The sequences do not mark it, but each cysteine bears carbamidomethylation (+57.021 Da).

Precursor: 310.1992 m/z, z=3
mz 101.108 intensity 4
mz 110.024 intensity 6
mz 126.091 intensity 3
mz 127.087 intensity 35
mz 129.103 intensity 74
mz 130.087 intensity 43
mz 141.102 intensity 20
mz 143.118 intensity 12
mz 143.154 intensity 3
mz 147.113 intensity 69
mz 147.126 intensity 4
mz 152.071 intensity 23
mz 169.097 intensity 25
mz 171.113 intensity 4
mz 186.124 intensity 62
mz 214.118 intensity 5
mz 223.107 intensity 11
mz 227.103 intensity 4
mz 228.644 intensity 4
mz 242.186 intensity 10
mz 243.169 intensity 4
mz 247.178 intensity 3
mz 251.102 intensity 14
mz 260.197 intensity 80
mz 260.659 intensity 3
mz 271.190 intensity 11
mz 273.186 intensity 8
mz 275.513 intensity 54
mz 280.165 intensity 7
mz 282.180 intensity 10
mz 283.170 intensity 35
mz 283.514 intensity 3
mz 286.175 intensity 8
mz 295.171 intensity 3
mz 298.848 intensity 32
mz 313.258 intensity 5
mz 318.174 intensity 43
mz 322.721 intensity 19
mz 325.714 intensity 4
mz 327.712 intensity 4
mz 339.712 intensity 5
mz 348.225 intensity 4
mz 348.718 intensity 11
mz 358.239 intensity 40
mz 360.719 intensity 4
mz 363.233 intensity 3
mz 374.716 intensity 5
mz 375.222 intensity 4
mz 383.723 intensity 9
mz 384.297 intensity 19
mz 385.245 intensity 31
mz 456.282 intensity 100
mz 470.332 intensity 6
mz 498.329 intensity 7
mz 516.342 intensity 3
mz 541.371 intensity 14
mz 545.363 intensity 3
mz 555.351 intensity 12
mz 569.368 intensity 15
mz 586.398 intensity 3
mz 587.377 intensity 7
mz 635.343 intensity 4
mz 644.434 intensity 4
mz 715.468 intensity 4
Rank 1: NVAVK(me3)DLK (confidence 90%)
Intensity explained: 52%
Order taken from the database: N1-V2
Peaks accounted for: 101.108: immonium K, 129.103: y1-H2O, 130.087: y1-NH3, 147.113: y1, 186.124: a2, 214.118: b2, 242.186: y2-H2O, 243.169: y2-NH3, 260.197: y2, 273.186: y4++, 322.721: y5++, 358.239: y6++, 375.222: y3, 385.245: internal-VK(me3)D, 456.282: internal-AVK(me3)D, 498.329: internal-VK(me3)DL, 545.363: y4, 644.434: y5, 715.468: y6

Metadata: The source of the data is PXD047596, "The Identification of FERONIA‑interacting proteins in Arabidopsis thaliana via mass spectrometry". The biological material was derived from Arabidopsis thaliana. The proteins were cleaved with trypsin. Fragmentation was carried out by HCD, with Q Exactive HF-X as the instrument.